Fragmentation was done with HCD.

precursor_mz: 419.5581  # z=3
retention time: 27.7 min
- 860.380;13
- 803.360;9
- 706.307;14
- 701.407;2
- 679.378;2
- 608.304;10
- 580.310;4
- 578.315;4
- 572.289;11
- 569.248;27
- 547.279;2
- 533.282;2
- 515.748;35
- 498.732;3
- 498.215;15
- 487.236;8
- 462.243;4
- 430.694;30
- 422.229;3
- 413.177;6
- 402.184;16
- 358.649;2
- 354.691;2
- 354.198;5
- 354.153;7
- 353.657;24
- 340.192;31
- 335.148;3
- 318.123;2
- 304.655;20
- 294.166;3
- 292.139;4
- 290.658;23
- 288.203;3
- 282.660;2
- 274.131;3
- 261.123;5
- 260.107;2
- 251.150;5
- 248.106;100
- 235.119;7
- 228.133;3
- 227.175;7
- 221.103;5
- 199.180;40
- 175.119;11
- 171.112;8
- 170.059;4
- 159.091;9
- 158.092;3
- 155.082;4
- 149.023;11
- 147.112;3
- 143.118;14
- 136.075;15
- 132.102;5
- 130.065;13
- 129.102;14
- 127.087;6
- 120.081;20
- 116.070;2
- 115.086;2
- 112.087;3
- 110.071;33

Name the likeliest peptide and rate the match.
LLGLGPHAYC[Carbamidomethyl]R
Estimated confidence: 0.99

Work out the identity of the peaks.
a2 = 199.180, y9(2+) = 515.748, imm(H) = 110.071, y7(2+) = 430.694, y4 = 569.248, y5(2+) = 353.657, y6(2+) = 402.184, imm(Y) = 136.075, y3 = 498.215, y5 = 706.307, internal LG-CO = 143.118, y7 = 860.380, y1 = 175.119, y10(2+) = 572.289, y6 = 803.360, internal LG = 171.112, y8(2+) = 487.236, internal PH = 235.119, b2 = 227.175, internal GP-CO = 127.087, internal GP = 155.082, internal GPH = 292.139, internal GLG = 228.133, imm(R-NH3) = 112.087, y2 = 335.148, y1-NH3 = 158.092, y2-NH3 = 318.123